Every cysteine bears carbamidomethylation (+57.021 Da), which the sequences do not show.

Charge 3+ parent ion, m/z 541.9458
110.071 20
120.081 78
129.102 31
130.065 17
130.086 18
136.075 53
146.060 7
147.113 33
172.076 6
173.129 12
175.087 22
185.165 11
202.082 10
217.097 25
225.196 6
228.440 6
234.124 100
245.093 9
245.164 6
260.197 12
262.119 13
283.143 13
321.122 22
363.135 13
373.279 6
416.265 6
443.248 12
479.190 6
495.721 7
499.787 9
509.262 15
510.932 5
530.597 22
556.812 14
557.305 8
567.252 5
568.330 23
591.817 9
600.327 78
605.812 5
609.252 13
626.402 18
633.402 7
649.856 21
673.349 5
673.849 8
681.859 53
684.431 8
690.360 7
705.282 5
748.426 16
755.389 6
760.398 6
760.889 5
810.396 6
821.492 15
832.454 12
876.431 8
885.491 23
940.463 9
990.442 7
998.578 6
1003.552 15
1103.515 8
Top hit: NFYSNLHDIM(+15.99)LLK (high)
Mods: oxidation on M10 | Molecular formula: C74H114N18O21S | Calculated monoisotopic mass: 1622.8127 Da | Mass error: +1.8 ppm | Share of listed intensity explained: 66% | Organism: Rattus norvegicus | Peptide ends: one end was not made by the enzyme | Residues whose order the peaks leave open: I9-M10
Assignments:
110.071 20 H immonium
120.081 78 F immonium
129.102 31 y1-H2O
130.065 17 unknown
130.086 18 y1-NH3
136.075 53 Y immonium
146.060 7 unknown
147.113 33 y1
172.076 6 unknown
173.129 12 unknown
175.087 22 unknown
185.165 11 unknown
202.082 10 internal SN
217.097 25 unknown
225.196 6 unknown
228.440 6 unknown
234.124 100 a2
245.093 9 b2-NH3
245.164 6 unknown
260.197 12 y2
262.119 13 b2
283.143 13 unknown
321.122 22 unknown
363.135 13 unknown
373.279 6 y3
416.265 6 unknown
443.248 12 y7++
479.190 6 unknown
495.721 7 unknown
499.787 9 y8++
509.262 15 unknown
510.932 5 unknown
530.597 22 unknown
556.812 14 y9++
557.305 8 unknown
567.252 5 unknown
568.330 23 y10-CH4SO++
591.817 9 y10-NH3++
600.327 78 y10++
605.812 5 unknown
609.252 13 unknown
626.402 18 unknown
633.402 7 y5
649.856 21 y11-CH4SO++
673.349 5 y11-NH3++
673.849 8 y11-NH3++ M+1
681.859 53 y11++
684.431 8 y6-CH4SO
690.360 7 unknown
705.282 5 unknown
748.426 16 y6
755.389 6 y12++
760.398 6 unknown
760.889 5 unknown
810.396 6 unknown
821.492 15 y7-CH4SO
832.454 12 unknown
876.431 8 unknown
885.491 23 y7
940.463 9 unknown
990.442 7 unknown
998.578 6 y8
1003.552 15 unknown
1103.515 8 unknown

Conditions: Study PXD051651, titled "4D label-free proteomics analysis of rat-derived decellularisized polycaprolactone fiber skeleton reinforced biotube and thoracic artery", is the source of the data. Taxon: Rattus norvegicus. The sample: material: decellularized polycaprolactone fiber reinforced biotube. The digest was prepared with trypsin. Instrument: Orbitrap Fusion, HCD.